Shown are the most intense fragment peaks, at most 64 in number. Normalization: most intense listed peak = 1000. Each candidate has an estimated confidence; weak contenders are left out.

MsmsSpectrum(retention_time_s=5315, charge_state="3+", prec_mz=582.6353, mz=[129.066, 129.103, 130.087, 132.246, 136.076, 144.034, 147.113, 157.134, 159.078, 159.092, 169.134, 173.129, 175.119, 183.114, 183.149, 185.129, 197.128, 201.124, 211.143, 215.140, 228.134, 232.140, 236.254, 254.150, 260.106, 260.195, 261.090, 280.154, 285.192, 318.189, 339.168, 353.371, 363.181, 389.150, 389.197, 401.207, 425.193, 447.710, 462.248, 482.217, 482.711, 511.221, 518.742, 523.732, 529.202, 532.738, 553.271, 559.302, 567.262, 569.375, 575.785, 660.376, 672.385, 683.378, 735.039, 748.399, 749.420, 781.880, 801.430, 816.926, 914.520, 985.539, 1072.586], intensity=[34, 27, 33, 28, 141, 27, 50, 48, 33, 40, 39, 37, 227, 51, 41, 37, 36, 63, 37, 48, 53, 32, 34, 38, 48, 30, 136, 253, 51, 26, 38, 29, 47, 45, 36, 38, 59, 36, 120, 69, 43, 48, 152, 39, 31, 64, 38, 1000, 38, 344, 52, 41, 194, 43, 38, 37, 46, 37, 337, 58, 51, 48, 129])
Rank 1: GAMEVSVSAIELPVMGR
ID confidence: 0.99
Chemical formula: C74H128N20O24S2; Monoisotopic mass: 1744.8852 Da; Mass error: -0.6 ppm; Share of listed intensity explained: 57%; Bond coverage: 13 of 16; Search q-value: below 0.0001; Source protein: LexA repressor (lexA, A1B3Z0); Protein positions: 98-114; Neutral mass: 1744.884 Da; Order not fixed by the main ion series: G1-A2, V5-V7
Assigned peaks:
* 175.119 = y1+
* 232.140 = y2+
* 363.181 = y3+
* 462.248 = y4+
* 559.302 = y5+
* 280.154 = y5++
* 672.385 = y6+
* 801.430 = y7+
* 914.520 = y8+
* 985.539 = y9+
* 1072.586 = y10+
* 129.066 = b2+
* 260.106 = b3+
* 389.150 = b4+
* 157.134 = int(AI-CO)
* 159.078 = int(SA)
* 169.134 = int(PV-CO)
* 183.149 = int(LP-CO)
* 185.129 = int(AI)
* 197.128 = int(PV)
* 211.143 = int(LP)
* 261.090 = int(ME)

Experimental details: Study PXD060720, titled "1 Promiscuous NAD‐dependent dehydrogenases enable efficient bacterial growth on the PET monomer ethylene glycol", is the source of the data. The specimen is from Paracoccus denitrificans SD1. Digestion protease: trypsin. Recorded with HCD fragmentation (instrument: Orbitrap Exploris 480).